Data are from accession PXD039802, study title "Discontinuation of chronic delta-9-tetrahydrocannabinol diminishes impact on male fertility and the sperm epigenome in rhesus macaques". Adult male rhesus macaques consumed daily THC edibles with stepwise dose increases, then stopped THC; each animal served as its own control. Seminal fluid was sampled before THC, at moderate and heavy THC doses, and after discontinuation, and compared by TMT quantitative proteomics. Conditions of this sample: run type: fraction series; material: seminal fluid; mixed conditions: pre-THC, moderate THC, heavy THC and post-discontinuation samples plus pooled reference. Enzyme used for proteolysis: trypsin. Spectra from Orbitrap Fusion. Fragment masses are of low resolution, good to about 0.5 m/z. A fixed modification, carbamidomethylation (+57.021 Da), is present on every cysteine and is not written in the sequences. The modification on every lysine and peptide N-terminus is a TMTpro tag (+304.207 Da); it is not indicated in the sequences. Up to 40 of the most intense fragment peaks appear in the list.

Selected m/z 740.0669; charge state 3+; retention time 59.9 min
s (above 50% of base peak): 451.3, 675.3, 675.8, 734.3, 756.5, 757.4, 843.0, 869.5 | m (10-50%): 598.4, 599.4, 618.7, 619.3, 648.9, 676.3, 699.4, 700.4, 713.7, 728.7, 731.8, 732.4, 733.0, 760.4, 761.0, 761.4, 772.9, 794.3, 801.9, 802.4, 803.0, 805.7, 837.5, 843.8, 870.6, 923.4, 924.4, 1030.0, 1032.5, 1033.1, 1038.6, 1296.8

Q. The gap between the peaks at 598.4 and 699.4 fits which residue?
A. Subtraction gives 101.0, which matches the residue mass of threonine (T) (101.0).

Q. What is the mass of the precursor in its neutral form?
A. 2217.179 Da, which is the difference m/z − 1.00728 multiplied by 3.

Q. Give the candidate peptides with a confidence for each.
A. HSCPHPSEILGTFK (prob. 0.99)

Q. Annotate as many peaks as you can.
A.
451.3 y1+
598.4 y2+
599.4 y2+ isotope
619.3 b8++
648.9 y9++
675.8 b9++
699.4 y3+
731.8 b10++
734.3 prec-H2O+++
756.5 y4+
760.4 b11++
801.9 b12-H2O++
869.5 y5+
923.4 b5+

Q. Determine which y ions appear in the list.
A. y1, y2, y3, y4, y5 and y9.

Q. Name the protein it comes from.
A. Glutathione peroxidase (GPX5, F6Q074), residues 154 to 167; number of other genes with the same peptide: 1.

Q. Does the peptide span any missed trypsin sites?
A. It has none.